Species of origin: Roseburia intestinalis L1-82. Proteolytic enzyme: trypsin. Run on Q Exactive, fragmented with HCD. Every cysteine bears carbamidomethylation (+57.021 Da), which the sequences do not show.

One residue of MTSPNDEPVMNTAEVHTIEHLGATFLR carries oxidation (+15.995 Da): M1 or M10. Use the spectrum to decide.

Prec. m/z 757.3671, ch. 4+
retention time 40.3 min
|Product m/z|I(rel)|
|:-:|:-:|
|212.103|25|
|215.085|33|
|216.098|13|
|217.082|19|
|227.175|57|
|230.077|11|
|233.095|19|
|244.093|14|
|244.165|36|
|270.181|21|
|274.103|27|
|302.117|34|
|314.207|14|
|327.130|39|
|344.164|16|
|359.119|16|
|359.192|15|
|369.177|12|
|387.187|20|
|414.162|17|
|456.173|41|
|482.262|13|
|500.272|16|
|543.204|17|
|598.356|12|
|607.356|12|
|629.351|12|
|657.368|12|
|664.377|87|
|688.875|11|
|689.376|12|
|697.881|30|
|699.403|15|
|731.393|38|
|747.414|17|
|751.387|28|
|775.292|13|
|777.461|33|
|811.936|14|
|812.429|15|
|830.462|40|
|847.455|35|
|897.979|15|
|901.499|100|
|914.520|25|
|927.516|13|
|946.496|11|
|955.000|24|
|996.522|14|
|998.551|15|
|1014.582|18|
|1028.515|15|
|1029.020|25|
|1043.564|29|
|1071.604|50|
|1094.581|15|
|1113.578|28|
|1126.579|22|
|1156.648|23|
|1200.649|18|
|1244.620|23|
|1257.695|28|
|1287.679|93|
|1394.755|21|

M10 is the modified position, so the peptide reads MTSPNDEPVM(ox)NTAEVHTIEHLGATFLR. Evidence: b2 at 233.095, y20^3 at 751.387 and y20^2 at 1126.579. Fits M10. Does not fit M1.

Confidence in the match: firm, 99%
What each peak is:
m/z 607.356: y5
m/z 664.377: y6
m/z 777.461: y7
m/z 914.520: y8
m/z 1043.564: y9
m/z 1156.648: y10
m/z 1257.695: y11
m/z 629.351: y11^2
m/z 1394.755: y12
m/z 697.881: y12^2
m/z 747.414: y13^2
m/z 811.936: y14^2
m/z 847.455: y15^2
m/z 897.979: y16^2
m/z 955.000: y17^2
m/z 1028.515: y18^2
m/z 1126.579: y20^2
m/z 751.387: y20^3
m/z 233.095: b2
m/z 775.292: b7
m/z 688.875: y12-18^2
m/z 996.522: y18-64^2
m/z 1094.581: y20-64^2
m/z 215.085: b2-18
m/z 302.117: b3-18
m/z 327.130: PND internal
m/z 344.164: PVM(ox) internal
m/z 359.119: NDE internal
m/z 414.162: SPND internal
m/z 456.173: PNDE internal
m/z 689.376: y12-18^2 13C
m/z 1029.020: y18^2 13C